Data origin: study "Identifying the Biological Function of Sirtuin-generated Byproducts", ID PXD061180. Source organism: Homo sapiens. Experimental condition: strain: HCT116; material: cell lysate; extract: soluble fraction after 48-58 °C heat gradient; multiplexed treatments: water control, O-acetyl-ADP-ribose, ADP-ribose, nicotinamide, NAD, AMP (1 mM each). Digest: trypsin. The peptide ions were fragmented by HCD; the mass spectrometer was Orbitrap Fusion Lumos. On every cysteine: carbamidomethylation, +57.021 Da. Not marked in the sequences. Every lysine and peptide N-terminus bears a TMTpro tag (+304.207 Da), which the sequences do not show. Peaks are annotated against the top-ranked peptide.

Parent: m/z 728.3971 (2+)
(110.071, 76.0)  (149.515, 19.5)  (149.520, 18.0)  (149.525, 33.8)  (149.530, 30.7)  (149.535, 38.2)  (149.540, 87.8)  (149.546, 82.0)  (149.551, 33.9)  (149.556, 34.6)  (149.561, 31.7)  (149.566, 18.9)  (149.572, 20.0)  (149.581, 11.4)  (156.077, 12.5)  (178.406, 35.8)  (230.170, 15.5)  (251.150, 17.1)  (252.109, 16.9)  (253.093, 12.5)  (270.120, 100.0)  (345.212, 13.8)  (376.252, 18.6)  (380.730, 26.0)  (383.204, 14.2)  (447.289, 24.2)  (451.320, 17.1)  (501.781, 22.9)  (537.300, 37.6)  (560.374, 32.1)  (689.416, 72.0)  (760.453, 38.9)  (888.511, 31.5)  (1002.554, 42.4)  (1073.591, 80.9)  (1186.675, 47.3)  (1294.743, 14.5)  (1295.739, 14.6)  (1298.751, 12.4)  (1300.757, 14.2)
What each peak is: {"110.071": "immonium H", "251.150": "internal-LH", "252.109": "y2-H2O", "253.093": "y2-NH3", "270.120": "y2", "376.252": "b1", "383.204": "y3", "447.289": "b2", "560.374": "b3", "689.416": "b4", "760.453": "b5", "888.511": "b6", "1002.554": "b7", "1073.591": "b8", "1186.675": "b9"}
Putative peptide: AALEAQNALHN
ID confidence: firm
Monoisotopic mass: 1454.7802 Da | Bonds covered: 9 of 10 | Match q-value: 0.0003 | Measured neutral mass: 1454.780 Da | Cleavage: one end was not made by the enzyme | Order taken from the database: H10-N11